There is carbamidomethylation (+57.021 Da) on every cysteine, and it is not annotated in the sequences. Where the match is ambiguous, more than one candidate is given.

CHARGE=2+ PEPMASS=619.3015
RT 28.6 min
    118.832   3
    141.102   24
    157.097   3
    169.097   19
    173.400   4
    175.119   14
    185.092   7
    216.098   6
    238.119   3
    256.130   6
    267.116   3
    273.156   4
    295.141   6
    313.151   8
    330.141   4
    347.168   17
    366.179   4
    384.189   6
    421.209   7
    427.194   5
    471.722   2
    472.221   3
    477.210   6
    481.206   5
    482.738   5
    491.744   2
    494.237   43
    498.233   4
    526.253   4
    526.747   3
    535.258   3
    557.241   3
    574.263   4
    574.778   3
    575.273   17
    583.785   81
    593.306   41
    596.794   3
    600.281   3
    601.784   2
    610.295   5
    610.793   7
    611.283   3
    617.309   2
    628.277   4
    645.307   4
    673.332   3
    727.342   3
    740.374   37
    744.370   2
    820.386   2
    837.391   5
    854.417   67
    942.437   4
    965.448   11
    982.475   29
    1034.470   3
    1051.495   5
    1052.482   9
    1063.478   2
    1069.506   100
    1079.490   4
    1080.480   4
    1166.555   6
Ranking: {"APSQNFVFGDR": "99%"}
PTMs: none
Chemical formula: C55H80N16O17
Calculated mass: 1236.5887 Da
Intensity explained: 92%
Protein: Acyl-homoserine lactone acylase QuiP (quiP, A0A0D8FX35)
Position in protein: 457-467
Organism: Ferrimicrobium acidiphilum
Precursor neutral mass: 1236.588 Da
Order taken from the database: G9-D10
Fragment annotation: a(2) = 141.102, internal PS-CO = 157.097, b(2) = 169.097, y(1) = 175.119, internal PS = 185.092, internal SQ = 216.098, b(3)-H2O = 238.119, b(3) = 256.130, internal PSQ-H2O = 295.141, internal PSQ = 313.151, y(3)-NH3 = 330.141, y(3) = 347.168, b(4)-H2O = 366.179, b(4) = 384.189, internal PSQN = 427.194, y(4)-NH3 = 477.210, b(5)-NH3 = 481.206, y(8)-H2O++ = 482.738, y(8)++ = 491.744, y(4) = 494.237, b(5) = 498.233, y(9)-H2O++ = 526.253, y(9)-NH3++ = 526.747, y(9)++ = 535.258, internal PSQNF = 574.263, y(10)-H2O++ = 574.778, y(10)-NH3++ = 575.273, y(10)++ = 583.785, y(5) = 593.306, p-H2O++ = 610.295, p-NH3++ = 610.793, a(6) = 617.309, b(6)-NH3 = 628.277, b(6) = 645.307, internal PSQNFV = 673.332, b(7)-NH3 = 727.342, y(6) = 740.374, b(7) = 744.370, y(7)-NH3 = 837.391, y(7) = 854.417, y(8)-NH3 = 965.448, y(8) = 982.475, y(9)-H2O = 1051.495, y(9)-NH3 = 1052.482, b(10) = 1063.478, y(9) = 1069.506, y(10) = 1166.555

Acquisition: Sample species: Ferrimicrobium acidiphilum DSM 19497. Conditions of this sample: run type: fraction series; strain: DSM 19497; material: cells; fraction: basic reverse phase fraction 08. Peptides were generated by digestion with trypsin. The fragmentation method was HCD, and the measurements were made on Orbitrap Fusion.